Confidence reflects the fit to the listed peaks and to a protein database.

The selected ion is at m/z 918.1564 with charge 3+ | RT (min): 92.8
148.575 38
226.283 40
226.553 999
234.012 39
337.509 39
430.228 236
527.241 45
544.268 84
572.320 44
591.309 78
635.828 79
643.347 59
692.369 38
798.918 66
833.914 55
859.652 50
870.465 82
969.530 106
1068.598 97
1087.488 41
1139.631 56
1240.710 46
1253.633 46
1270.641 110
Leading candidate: HPVYVLTSSGTGALETAVVNLVNPGEK (90%)
Chemical formula: C122H198N32O40
Error: +1.1 ppm
Bond coverage: 10 of 26
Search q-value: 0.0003
Observed mass: 2751.447 Da
Fragment assignments: {"y4": 430.228, "b13": 1270.641, "y9": 969.530, "y10": 1068.598, "y5": 544.268, "y8": 870.465, "b13^2": 635.828, "b12-H2O^2": 591.309, "y6": 643.347, "y11": 1139.631, "b17-H2O^2": 833.914, "y12": 1240.710, "y5-NH3": 527.241, "b14^2": 692.369}

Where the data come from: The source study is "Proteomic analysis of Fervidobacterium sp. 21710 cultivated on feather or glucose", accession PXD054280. Sample conditions: organism: Fervidobacterium sp; strain: DSM 21710; genome: CP126500. Enzyme: trypsin. Source instrument: Orbitrap Exploris 480.